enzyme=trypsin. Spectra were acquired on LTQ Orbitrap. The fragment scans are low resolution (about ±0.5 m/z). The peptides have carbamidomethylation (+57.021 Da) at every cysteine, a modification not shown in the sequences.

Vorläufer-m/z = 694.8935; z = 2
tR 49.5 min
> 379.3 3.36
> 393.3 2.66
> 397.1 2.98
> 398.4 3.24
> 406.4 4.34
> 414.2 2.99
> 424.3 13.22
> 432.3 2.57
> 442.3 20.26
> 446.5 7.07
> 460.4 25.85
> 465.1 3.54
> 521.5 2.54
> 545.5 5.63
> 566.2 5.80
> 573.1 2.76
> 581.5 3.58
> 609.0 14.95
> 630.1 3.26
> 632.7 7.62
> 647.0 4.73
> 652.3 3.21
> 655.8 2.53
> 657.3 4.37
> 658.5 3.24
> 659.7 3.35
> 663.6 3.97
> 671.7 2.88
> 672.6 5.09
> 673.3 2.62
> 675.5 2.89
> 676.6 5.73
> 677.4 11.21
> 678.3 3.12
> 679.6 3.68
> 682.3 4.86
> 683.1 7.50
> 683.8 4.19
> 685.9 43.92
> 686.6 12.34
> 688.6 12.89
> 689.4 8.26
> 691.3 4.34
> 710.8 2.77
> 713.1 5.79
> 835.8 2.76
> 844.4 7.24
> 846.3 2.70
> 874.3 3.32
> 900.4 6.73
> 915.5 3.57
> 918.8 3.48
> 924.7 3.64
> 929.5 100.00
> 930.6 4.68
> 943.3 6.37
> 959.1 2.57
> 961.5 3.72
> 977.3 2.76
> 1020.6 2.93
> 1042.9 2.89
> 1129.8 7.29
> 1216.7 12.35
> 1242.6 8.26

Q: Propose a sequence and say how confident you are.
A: {"TASSLPSSLVLWK": "99%"}

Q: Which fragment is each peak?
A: 446.5 = y3; 545.5 = y4; 929.5 = y8; 1129.8 = y10; 1216.7 = y11; 609.0 = y11++; 460.4 = b5; 844.4 = b9; 1242.6 = b12; 442.3 = b5-H2O; 432.3 = a5; 685.9 = precursor-H2O++; 930.6 = y8 iso1